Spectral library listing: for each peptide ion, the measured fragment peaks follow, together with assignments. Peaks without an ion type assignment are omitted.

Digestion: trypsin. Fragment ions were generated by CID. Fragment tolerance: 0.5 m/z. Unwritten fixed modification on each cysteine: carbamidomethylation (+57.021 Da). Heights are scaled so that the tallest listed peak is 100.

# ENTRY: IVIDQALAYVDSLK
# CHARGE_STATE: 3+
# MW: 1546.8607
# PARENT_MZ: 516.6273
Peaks
Masse 185.21 Int. 11 a2
Masse 362.71 Int. 34 y6++
Masse 377.26 Int. 43 b7++
Masse 398.12 Int. 35 y7++
Masse 412.87 Int. 82 b8++
Masse 454.80 Int. 32 y8++
Masse 462.22 Int. 34 y4
Masse 494.22 Int. 44 b9++
Masse 561.22 Int. 28 y5
Masse 562.10 Int. 13 y5 isotope
Masse 601.32 Int. 20 b11++
Masse 640.29 Int. 46 b6
Masse 668.52 Int. 70 y12++
Masse 692.39 Int. 24 b13-H2O++
Masse 724.34 Int. 100 y6
Masse 725.54 Int. 32 y6 isotope
Masse 753.41 Int. 30 b7
Masse 795.46 Int. 81 y7
Masse 796.33 Int. 20 y7 isotope
Masse 824.41 Int. 32 b8
Masse 825.35 Int. 8 b8 isotope
$$$$
Reliability: 99%

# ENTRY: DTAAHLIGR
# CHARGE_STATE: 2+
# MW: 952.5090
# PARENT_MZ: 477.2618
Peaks
Masse 199.06 Int. 5 b2-H2O
Masse 232.07 Int. 9 y2
Masse 298.20 Int. 13 y5++
Masse 345.34 Int. 15 y3
Masse 359.08 Int. 5 b4
Masse 369.26 Int. 26 y7++
Masse 419.86 Int. 22 y8++
Masse 458.23 Int. 28 y4
Masse 467.94 Int. 100 precursor-H2O++
Masse 595.27 Int. 31 y5
Masse 609.30 Int. 9 b6
Masse 666.37 Int. 8 y6
Masse 722.37 Int. 8 b7
Masse 737.41 Int. 4 y7
$$$$
Reliability: 99%

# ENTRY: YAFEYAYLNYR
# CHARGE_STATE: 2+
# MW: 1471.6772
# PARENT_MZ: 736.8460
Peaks
Masse 452.16 Int. 26 y3
Masse 511.12 Int. 12 b4
Masse 565.26 Int. 21 y4
Masse 619.84 Int. 43 y9++
Masse 674.20 Int. 29 b5
Masse 675.31 Int. 12 b5 isotope
Masse 728.05 Int. 100 precursor-H2O++
Masse 799.43 Int. 35 y6
Masse 800.31 Int. 18 y6 isotope
Masse 962.48 Int. 40 y7
Masse 963.44 Int. 18 y7 isotope
Masse 1021.44 Int. 24 b8
Masse 1091.37 Int. 17 y8
Masse 1135.54 Int. 8 b9
Masse 1238.54 Int. 17 y9
$$$$
Reliability: 99%

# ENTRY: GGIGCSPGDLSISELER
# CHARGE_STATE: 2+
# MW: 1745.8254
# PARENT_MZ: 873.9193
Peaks
Masse 304.04 Int. 5 y2
Masse 504.23 Int. 6 a6
Masse 514.12 Int. 8 b6-H2O
Masse 532.20 Int. 14 b6
Masse 608.49 Int. 5 y11++
Masse 633.34 Int. 48 y5
Masse 634.28 Int. 6 y5 isotope
Masse 731.81 Int. 9 y13++
Masse 746.39 Int. 16 y6
Masse 747.54 Int. 5 y6 isotope
Masse 760.68 Int. 19 y14++
Masse 783.26 Int. 8 b9-H2O
Masse 801.33 Int. 12 b9
Masse 833.40 Int. 39 y7
Masse 834.41 Int. 12 y7 isotope
Masse 865.00 Int. 21 precursor-H2O++
Masse 896.33 Int. 7 b10-H2O
Masse 914.39 Int. 9 b10
Masse 946.55 Int. 26 y8
Masse 947.41 Int. 6 y8 isotope
Masse 1096.58 Int. 8 b12-H2O
Masse 1114.45 Int. 7 b12
Masse 1215.59 Int. 100 y11
Masse 1216.60 Int. 48 y11 isotope
Masse 1302.60 Int. 37 y12
Masse 1303.79 Int. 9 y12 isotope
Masse 1330.49 Int. 6 b14
Masse 1572.85 Int. 6 b16
$$$$
Reliability: 99%